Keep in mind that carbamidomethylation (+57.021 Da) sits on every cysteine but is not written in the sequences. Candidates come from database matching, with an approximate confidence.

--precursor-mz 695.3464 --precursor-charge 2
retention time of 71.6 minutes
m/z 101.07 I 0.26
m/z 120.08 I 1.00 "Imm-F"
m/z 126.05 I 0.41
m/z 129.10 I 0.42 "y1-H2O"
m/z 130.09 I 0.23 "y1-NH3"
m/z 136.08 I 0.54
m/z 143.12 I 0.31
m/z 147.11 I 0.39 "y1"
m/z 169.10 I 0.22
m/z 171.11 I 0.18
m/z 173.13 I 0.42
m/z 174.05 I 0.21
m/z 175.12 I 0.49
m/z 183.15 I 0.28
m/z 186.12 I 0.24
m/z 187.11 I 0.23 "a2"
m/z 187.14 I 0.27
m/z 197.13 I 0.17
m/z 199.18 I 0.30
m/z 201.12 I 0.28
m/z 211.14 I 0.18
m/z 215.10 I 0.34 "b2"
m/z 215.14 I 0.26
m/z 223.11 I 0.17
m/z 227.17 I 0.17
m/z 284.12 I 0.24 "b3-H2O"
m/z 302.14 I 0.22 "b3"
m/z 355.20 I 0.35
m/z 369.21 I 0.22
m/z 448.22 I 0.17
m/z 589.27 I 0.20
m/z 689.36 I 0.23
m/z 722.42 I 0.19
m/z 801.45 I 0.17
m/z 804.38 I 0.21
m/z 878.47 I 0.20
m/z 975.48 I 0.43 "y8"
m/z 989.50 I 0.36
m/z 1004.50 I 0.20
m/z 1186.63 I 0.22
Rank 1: VDSLN(-17.03)DEINFLK 0.35
Precursor neutral mass: 1388.678 Da

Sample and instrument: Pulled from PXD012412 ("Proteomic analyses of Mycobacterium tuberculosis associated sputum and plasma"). Organisms in this study: Mycobacterium tuberculosis and Homo sapiens. The sample: extract: FASP tryptic digest. Proteolysis was carried out with trypsin. Instrument used: Q Exactive. Fragmentation used: HCD.